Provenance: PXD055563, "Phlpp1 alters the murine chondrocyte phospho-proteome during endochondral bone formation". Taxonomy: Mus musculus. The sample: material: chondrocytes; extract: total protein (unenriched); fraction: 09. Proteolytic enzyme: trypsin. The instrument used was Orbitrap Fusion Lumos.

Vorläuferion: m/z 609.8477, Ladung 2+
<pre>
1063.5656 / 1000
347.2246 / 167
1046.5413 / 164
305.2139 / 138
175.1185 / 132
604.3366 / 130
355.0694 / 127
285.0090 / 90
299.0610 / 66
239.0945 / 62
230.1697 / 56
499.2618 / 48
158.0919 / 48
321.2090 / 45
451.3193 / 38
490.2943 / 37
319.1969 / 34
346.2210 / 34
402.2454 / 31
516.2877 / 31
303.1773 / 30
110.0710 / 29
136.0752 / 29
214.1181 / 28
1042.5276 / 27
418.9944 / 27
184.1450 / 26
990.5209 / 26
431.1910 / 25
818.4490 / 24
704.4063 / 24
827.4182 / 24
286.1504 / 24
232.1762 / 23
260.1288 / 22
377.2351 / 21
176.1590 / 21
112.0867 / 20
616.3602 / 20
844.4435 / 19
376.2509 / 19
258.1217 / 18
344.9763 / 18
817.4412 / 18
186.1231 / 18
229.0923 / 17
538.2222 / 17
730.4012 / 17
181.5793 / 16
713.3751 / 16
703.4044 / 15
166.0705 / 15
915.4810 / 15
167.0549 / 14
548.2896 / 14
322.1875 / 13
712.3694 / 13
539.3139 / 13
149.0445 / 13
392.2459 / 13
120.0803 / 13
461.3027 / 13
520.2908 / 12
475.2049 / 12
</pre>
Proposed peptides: {"[TMTpro]-ANNVNVGAR": 0.99}
PTMs: a TMTpro tag on the N-terminus
Mass error: +0.6 ppm
Matched intensity: 22%
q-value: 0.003
Organism: Mus musculus
Order not shown by the fragments: G7-A8
Matched peaks:
<pre>
1063.5656 / 1000 none
347.2246 / 167 none
1046.5413 / 164 none
305.2139 / 138 cleaved tag
175.1185 / 132 y1
604.3366 / 130 b3
355.0694 / 127 none
285.0090 / 90 none
299.0610 / 66 none
239.0945 / 62 none
230.1697 / 56 none
499.2618 / 48 y5-NH3
158.0919 / 48 y1-NH3
321.2090 / 45 none
451.3193 / 38 none
490.2943 / 37 b2
319.1969 / 34 none
346.2210 / 34 none
402.2454 / 31 y4
516.2877 / 31 y5
303.1773 / 30 y3
110.0710 / 29 none
136.0752 / 29 none
214.1181 / 28 none
1042.5276 / 27 none
418.9944 / 27 none
184.1450 / 26 none
990.5209 / 26 none
431.1910 / 25 none
818.4490 / 24 none
704.4063 / 24 none
827.4182 / 24 none
286.1504 / 24 y3-NH3
232.1762 / 23 none
260.1288 / 22 none
377.2351 / 21 none
176.1590 / 21 none
112.0867 / 20 imm(R-NH3)
616.3602 / 20 none
844.4435 / 19 none
376.2509 / 19 b1
258.1217 / 18 none
344.9763 / 18 none
817.4412 / 18 b5
186.1231 / 18 none
229.0923 / 17 none
538.2222 / 17 none
730.4012 / 17 none
181.5793 / 16 none
713.3751 / 16 none
703.4044 / 15 b4
166.0705 / 15 none
915.4810 / 15 none
167.0549 / 14 none
548.2896 / 14 none
322.1875 / 13 none
712.3694 / 13 y7-NH3
539.3139 / 13 none
149.0445 / 13 none
392.2459 / 13 none
120.0803 / 13 none
461.3027 / 13 none
520.2908 / 12 none
475.2049 / 12 none
</pre>